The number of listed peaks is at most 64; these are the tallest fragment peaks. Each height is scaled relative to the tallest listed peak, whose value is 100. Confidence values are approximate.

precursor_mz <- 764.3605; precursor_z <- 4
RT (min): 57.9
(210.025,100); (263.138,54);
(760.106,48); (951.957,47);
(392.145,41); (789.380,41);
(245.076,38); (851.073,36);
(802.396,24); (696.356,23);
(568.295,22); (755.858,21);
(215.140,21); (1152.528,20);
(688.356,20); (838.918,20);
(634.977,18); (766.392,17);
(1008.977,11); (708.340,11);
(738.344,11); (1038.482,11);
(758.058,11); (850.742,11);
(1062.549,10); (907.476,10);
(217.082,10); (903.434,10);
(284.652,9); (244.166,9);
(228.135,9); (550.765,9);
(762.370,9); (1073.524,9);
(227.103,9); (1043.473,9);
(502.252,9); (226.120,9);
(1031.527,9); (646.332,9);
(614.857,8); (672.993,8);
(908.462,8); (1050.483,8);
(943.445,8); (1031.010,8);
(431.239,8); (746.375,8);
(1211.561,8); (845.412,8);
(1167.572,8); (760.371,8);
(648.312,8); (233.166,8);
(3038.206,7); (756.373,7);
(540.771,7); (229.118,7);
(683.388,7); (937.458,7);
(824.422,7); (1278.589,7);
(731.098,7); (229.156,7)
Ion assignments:
y3 +QQR: 431.239
y4 +H: 568.295
y4++: 284.652
y5 +Q: 696.356
y6 +Q: 824.422
y8++ +QQ: 540.771
y12++: 789.380
y13++ +V: 838.918
y14++ +E: 903.434
y15++ +P: 951.957
y15+++: 634.977
y16++ +N: 1008.977
y16+++: 672.993
y17++ +E: 1073.524
y19++ +EF: 1211.561
y20+++ +K: 850.742
y22+++ +FL: 937.458
b2 +DE: 245.076
b3 +F: 392.145
b6 +LKE: 762.370
b8 +FE: 1038.482
b9 +N: 1152.528
y15-NH3++: 943.445
b17-NH3++: 1043.473
a2: 217.082
p-NH3++++: 760.106
int. PE: 227.103
int. EV: 229.118
First choice: DEFLKEFENPEVPREDQQQQHQQR, very strong
Chemical formula: C130H196N40O46; Theoretical neutral mass: 3053.4227 Da; Error: -3.2 ppm; Intensity explained: 47%; Source protein: Double-strand-break repair protein rad21 homolog (RAD21, O60216); Protein positions: 414-437; Protein's organism: Homo sapiens; Precursor neutral mass: 3053.413 Da

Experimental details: The analysed material came from Homo sapiens. Recorded for this sample: material: lung tissue; clinical group: lung adenocarcinoma tumor; method: nanoLC-MS/MS, Q Exactive Plus, data-dependent, label-free. These are HCD spectra.